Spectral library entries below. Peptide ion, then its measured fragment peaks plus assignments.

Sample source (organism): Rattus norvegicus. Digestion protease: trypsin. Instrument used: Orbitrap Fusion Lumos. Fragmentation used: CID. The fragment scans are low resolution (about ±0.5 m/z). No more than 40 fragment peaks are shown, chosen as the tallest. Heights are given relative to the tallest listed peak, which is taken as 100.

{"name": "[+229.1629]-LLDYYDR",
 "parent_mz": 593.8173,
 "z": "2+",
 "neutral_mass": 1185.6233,
 "peakList": {"175.14": [7.0, "y1"], "230.23": 7.7, "355.09": 6.1, "356.05": 7.1, "376.26": 17.8, "421.16": 9.0, "429.18": 14.0, "456.30": [6.3, "b2"], "473.33": 6.0, "505.29": 9.3, "527.46": 10.5, "528.34": 6.2, "538.45": 6.9, "544.91": 7.1, "549.31": 12.0, "558.27": 8.3, "571.34": [100.0, "b3"], "572.69": 6.4, "573.76": 6.0, "576.37": 10.3, "577.23": 6.7, "579.64": 7.0, "582.20": 9.1, "583.06": 7.6, "584.91": [32.0, "precursor-H2O++"], "587.34": 9.3, "616.23": [86.2, "y4"], "617.33": [7.5, "y4 isotope"], "644.25": 8.9, "676.89": 5.7, "679.57": 8.1, "702.60": 19.6, "717.15": 8.9, "734.35": [15.0, "b4"], "844.39": [11.9, "y6"], "897.47": [8.2, "b5"], "983.49": 6.8, "1012.49": [49.2, "b6"], "1028.51": 11.0, "1029.55": 7.0}}
Certainty: 98%

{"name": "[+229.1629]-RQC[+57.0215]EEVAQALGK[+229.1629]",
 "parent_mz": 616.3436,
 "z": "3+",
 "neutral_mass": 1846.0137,
 "peakList": {"230.16": 5.4, "376.24": [12.3, "y1"], "388.33": 5.2, "402.37": [7.9, "b4++"], "433.28": [100.0, "y2"], "434.23": [17.3, "y2 isotope"], "452.83": 7.2, "466.90": [38.6, "b5++"], "473.31": 14.2, "502.48": 10.4, "507.86": 6.3, "516.23": [22.9, "b6++"], "516.93": 12.1, "546.34": [60.6, "y3"], "547.28": [18.3, "y3 isotope"], "552.01": [52.9, "b7++"], "560.41": 15.9, "584.50": 23.4, "601.96": 26.9, "607.55": 12.3, "610.81": 42.3, "637.59": 8.7, "642.69": 5.6, "651.25": [84.5, "b9++"], "651.93": 62.5, "694.08": 6.4, "708.13": [96.2, "b10++"], "728.37": 6.2, "736.57": [10.8, "b11++"], "745.44": [13.1, "y5"], "746.41": [5.5, "y5 isotope"], "759.34": 8.8, "816.52": [10.7, "y6"], "817.46": [5.0, "y6 isotope"], "845.25": 26.9, "846.07": 13.3, "915.39": [10.2, "b5-NH3"], "1074.62": 5.4, "1102.56": [11.4, "b7"], "1103.55": [6.0, "b7 isotope"]}}
Certainty: 99%